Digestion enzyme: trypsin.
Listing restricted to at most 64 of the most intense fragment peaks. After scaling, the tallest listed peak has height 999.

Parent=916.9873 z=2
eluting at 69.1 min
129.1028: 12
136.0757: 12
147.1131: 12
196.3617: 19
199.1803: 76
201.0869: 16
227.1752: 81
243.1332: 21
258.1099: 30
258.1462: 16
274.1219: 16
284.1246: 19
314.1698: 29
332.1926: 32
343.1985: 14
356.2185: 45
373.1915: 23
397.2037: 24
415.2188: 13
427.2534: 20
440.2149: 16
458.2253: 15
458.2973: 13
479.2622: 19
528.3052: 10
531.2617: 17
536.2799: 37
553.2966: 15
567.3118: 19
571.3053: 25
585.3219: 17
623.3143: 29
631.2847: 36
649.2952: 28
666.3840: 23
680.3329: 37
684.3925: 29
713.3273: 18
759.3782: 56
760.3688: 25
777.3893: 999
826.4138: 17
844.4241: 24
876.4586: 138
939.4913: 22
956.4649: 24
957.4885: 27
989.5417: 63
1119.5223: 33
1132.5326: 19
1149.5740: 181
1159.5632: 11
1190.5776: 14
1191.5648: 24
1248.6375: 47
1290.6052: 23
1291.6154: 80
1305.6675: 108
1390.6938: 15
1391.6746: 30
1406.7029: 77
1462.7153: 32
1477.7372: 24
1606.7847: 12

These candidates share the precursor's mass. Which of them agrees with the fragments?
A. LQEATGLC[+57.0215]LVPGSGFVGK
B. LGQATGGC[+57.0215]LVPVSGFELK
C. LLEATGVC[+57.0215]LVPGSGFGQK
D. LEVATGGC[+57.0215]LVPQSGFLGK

Candidate C, LLEATGVC[+57.0215]LVPGSGFGQK. b and y ions matched in the spectrum: 1 for A, 3 for B, 22 for C and 3 for D.

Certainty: firm, 99%
Matched peaks:
129.1028: y1-18
147.1131: y1
199.1803: a2
201.0869: internal-EA
227.1752: b2
243.1332: internal-LE
258.1462: y2-17
274.1219: internal-C[+57.0215]L
314.1698: internal-LEA
332.1926: y3
356.2185: b3
373.1915: internal-VC[+57.0215]L
415.2188: internal-LEAT
427.2534: b4
479.2622: y4
528.3052: b5
536.2799: y5
567.3118: b6-18
585.3219: b6
623.3143: y6
666.3840: b7-18
680.3329: y7
684.3925: b7
759.3782: y8-18
760.3688: y8-17
777.3893: y8
826.4138: b8-18
844.4241: b8
876.4586: y9
939.4913: b9-18
989.5417: y10
1132.5326: y11-17
1149.5740: y11
1248.6375: y12
1305.6675: y13
1406.7029: y14
1477.7372: y15
1606.7847: y16